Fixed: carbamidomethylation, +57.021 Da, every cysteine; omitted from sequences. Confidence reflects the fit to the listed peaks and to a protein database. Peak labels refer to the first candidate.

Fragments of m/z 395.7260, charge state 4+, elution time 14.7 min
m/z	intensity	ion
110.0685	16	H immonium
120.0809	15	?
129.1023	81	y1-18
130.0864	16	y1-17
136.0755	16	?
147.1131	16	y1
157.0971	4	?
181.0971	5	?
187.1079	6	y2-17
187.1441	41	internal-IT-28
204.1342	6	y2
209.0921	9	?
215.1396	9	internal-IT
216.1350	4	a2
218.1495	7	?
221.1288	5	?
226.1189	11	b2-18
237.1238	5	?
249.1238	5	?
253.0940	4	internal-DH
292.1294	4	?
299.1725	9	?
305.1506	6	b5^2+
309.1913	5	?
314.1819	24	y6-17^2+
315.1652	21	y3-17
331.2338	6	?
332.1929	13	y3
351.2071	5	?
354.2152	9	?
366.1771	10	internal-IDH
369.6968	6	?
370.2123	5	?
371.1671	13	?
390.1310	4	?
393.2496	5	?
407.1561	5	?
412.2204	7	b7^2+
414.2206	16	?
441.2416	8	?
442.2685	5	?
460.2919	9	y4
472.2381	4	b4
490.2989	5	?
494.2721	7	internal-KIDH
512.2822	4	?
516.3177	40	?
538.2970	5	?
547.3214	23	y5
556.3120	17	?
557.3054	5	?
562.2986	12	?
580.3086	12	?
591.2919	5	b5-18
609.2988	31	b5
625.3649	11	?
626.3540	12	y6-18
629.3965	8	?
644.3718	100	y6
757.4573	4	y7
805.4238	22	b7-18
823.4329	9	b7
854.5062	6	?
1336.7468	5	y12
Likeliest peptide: DKIDHITIPSKQGK
Certainty: 0.99
PTMs: none; Elemental formula: C69H118N20O22; Theoretical neutral mass: 1578.8730 Da; Precursor error: +1.2 ppm; Intensity explained: 63%; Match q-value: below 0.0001; From protein: Isoleucine--tRNA ligase, cytoplasmic (SMACR_07812, A0A8S8ZH26); Residues: 499-512; Organism: Sordaria macrospora; Measured neutral mass: 1578.875 Da; Order not fixed by the main ion series: D1-K2, I3-D4, I6-T7

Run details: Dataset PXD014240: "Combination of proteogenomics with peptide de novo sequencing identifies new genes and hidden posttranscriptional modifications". The sample was obtained from Sordaria macrospora. Recorded for this sample: strain: R19027 (wild type); genotype: wild type; genome: PRJNA391581; material: mycelium; time: 7 days; medium: BMM liquid medium; method: trypsin digestion, pH 8. The digesting enzyme was trypsin.